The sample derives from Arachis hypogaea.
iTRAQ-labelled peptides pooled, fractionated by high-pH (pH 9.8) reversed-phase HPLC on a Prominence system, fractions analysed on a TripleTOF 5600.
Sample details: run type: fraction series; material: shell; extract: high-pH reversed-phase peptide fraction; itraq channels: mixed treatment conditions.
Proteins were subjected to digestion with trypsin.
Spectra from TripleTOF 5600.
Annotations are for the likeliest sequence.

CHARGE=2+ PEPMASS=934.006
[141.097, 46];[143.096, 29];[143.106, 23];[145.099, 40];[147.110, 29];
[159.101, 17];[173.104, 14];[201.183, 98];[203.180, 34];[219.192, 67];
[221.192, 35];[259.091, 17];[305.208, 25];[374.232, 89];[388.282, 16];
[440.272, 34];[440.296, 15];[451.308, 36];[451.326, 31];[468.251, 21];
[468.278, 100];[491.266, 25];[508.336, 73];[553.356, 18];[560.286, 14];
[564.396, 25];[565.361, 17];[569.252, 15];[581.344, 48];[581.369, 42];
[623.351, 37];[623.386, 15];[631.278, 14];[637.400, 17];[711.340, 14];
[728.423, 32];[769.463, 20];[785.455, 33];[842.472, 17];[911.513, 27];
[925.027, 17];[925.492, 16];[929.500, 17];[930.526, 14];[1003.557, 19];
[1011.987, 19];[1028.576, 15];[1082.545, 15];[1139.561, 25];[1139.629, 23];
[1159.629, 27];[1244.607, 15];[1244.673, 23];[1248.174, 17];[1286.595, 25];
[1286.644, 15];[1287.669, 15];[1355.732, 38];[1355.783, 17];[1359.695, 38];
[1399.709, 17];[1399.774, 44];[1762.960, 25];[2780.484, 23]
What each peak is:
  468.28 b(1)+
  508.34 y(2)+
  581.37 b(2)+
  1359.70 b(10)+
  785.46 b(4)+
  728.42 b(3)+
  451.33 y(1)+
  553.36 a(2)+
  1399.71 y(11)+
  929.50 b(6)+
  842.47 b(5)+
  925.49 precursor-NH3++
  1028.58 b(7)+
  1286.64 y(10)+
  1082.55 y(8)+
Rank 1: [iTRAQ8plex]-YLFGGSVTDDGK[iTRAQ8plex] (0.99)
Elemental formula: C70[13C]14H131N19[15N]2O26
Share of listed intensity explained: 26%
Bond coverage: 9 of 11
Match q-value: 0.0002
Protein: Prolyl endopeptidase (Ahy_A07g034786, A0A445CCQ1)
Protein positions: 319-330
Species: Arachis hypogaea
Measured neutral mass: 1865.997 Da
Stretches of unproven order: T8-D10